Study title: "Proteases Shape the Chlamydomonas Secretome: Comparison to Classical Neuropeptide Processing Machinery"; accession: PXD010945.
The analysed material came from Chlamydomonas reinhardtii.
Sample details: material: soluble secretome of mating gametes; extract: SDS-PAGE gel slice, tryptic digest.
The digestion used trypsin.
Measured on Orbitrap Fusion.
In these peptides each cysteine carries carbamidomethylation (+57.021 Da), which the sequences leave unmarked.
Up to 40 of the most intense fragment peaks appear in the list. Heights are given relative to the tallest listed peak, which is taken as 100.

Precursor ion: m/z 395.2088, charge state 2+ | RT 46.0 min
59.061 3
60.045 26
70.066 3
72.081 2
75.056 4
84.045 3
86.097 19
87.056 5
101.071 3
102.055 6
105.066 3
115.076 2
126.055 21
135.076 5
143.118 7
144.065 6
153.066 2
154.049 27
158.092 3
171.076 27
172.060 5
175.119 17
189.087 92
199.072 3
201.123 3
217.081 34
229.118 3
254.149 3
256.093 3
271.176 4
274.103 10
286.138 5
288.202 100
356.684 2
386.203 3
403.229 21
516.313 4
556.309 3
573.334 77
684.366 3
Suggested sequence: SEGIDLR
Reliability: 99%
Alternatives: none
Chemical formula: C32H56N10O13
Monoisotopic mass: 788.4028 Da
Bonds covered: 5 of 6
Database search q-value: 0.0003
Measured neutral mass: 788.403 Da
Order not fixed by the main ion series: S1-E2
Explained peaks:
59.061 3 n/a
60.045 26 a1
70.066 3 n/a
72.081 2 n/a
75.056 4 n/a
84.045 3 imm E-18
86.097 19 imm L/I
87.056 5 n/a
101.071 3 n/a
102.055 6 imm E
105.066 3 n/a
115.076 2 n/a
126.055 21 n/a
135.076 5 n/a
143.118 7 n/a
144.065 6 n/a
153.066 2 n/a
154.049 27 n/a
158.092 3 y1-17
171.076 27 n/a
172.060 5 n/a
175.119 17 y1
189.087 92 a2
199.072 3 b2-18
201.123 3 int. ID-28
217.081 34 b2
229.118 3 int. ID
254.149 3 n/a
256.093 3 b3-18
271.176 4 y2-17
274.103 10 b3
286.138 5 int. GID
288.202 100 y2
356.684 2 n/a
386.203 3 precursor-18^2+
403.229 21 y3
516.313 4 y4
556.309 3 y5-17
573.334 77 y5
684.366 3 y6-18